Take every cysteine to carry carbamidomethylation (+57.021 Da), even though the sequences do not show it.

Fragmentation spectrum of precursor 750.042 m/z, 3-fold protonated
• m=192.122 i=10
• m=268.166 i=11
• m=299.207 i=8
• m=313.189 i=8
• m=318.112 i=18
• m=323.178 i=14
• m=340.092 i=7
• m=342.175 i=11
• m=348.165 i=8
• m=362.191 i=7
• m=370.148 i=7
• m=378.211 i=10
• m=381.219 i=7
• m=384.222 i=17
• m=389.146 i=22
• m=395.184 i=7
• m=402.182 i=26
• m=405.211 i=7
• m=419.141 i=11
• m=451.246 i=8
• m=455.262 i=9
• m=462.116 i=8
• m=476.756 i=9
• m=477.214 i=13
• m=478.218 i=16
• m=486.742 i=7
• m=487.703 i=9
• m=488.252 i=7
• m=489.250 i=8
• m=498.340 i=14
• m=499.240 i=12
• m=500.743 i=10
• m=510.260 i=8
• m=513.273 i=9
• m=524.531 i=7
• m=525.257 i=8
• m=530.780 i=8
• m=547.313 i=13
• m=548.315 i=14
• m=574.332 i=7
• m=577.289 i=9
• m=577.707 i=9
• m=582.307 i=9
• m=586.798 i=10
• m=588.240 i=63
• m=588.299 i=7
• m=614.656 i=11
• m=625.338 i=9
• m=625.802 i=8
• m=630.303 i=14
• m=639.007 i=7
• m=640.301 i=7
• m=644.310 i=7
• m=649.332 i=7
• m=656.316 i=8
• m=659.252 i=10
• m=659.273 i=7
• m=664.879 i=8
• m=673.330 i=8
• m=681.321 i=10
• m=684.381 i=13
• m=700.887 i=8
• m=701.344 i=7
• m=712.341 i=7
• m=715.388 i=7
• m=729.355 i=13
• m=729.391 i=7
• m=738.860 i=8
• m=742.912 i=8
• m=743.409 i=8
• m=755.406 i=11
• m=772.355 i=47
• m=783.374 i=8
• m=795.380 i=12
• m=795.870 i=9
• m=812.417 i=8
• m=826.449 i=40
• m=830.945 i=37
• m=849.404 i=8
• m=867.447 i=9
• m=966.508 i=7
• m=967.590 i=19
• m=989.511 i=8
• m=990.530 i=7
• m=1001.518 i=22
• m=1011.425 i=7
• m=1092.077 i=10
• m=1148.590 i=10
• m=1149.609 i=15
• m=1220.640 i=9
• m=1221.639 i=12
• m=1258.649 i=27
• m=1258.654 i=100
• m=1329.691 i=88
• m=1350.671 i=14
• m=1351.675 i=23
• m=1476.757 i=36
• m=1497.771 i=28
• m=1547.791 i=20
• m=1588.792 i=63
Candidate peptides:
#1 DAMAQAIAFAPTAYAAHASTLR | 0.99
PTMs: none
Chemical formula: C99H154N28O30S
Theoretical neutral mass: 2247.1106 Da
Backbone bonds with an ion: 13 of 21
Protein: Cyclase homology domain protein (CCNA_01481, A0A0H3C870)
Location: 173-194
Taxon: Caulobacter vibrioides
Identified fragments: 547.313 y5+ | 684.381 y6+ | 755.406 y7+ | 378.211 y7++ | 826.449 y8+ | 989.511 y9+ | 530.780 y10++ | 1258.654 y12+ | 1329.691 y13+ | 1476.757 y14+ | 1547.791 y15+ | 830.945 y16++ | 318.112 b3+ | 389.146 b4+ | 588.240 b6+ | 772.355 b8+ | 405.211 y8-NH3++ | 486.742 y9-NH3++ | 313.189 int. QAI | 384.222 int. AQAI | 402.182 int. AMAQ

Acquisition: Sample: Caulobacter vibrioides NA1000. Conditions of this sample: strain: NA1000; material: whole cells. Proteins were cut into peptides with trypsin. Instrument = timsTOF Pro.